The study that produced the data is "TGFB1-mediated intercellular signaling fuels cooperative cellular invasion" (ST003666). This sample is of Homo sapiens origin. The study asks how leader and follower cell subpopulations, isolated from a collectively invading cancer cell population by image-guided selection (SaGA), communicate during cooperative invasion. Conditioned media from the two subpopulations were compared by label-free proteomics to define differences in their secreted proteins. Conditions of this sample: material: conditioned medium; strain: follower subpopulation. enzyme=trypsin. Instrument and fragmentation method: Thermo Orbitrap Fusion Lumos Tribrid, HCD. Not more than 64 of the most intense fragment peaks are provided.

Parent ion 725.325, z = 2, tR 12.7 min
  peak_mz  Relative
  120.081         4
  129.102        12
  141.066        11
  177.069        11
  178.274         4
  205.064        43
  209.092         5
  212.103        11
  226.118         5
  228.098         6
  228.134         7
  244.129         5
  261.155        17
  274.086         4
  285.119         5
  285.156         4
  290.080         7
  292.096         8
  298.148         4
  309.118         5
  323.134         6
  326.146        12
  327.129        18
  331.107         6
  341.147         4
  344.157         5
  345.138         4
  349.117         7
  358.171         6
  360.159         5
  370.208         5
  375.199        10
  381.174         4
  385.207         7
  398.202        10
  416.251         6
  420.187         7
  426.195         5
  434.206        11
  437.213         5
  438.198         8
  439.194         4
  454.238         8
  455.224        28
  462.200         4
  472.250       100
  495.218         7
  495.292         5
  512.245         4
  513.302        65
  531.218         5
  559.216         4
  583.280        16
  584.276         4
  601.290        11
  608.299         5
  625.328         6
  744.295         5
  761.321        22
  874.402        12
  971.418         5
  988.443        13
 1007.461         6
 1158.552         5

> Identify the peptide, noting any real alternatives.
M(ox)GSGLNLC(cam)EPNNK - 99%

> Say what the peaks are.
  129.102 y_1-H2O
  141.066 b_2-CH4SO
  177.069 a_2
  205.064 b_2
  212.103 int. PN
  228.098 b_3-CH4SO
  228.134 int. LN
  244.129 y_2-NH3
  261.155 y_2
  274.086 b_3-H2O
  285.119 b_4-CH4SO
  285.156 int. GLN
  290.080 int. C(cam)E
  292.096 b_3
  323.134 int. EPN-H2O
  326.146 int. PNN
  331.107 b_4-H2O
  341.147 int. EPN
  349.117 b_4
  358.171 y_3-NH3
  375.199 y_3
  398.202 b_5-CH4SO
  434.206 a_5
  454.238 y_4-H2O
  455.224 y_4-NH3
  462.200 b_5
  472.250 y_4
  512.245 b_6-CH4SO
  559.216 b_6-NH3
  583.280 y_5-H2O
  601.290 y_5
  625.328 b_7-CH4SO
  744.295 y_6-NH3
  761.321 y_6
  874.402 y_7
  971.418 y_8-NH3
  988.443 y_8
  1158.552 y_10

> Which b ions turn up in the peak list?
b2, b3, b4 and b5.

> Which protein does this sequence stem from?
Serotransferrin (TF, P02787), residues 518 to 530.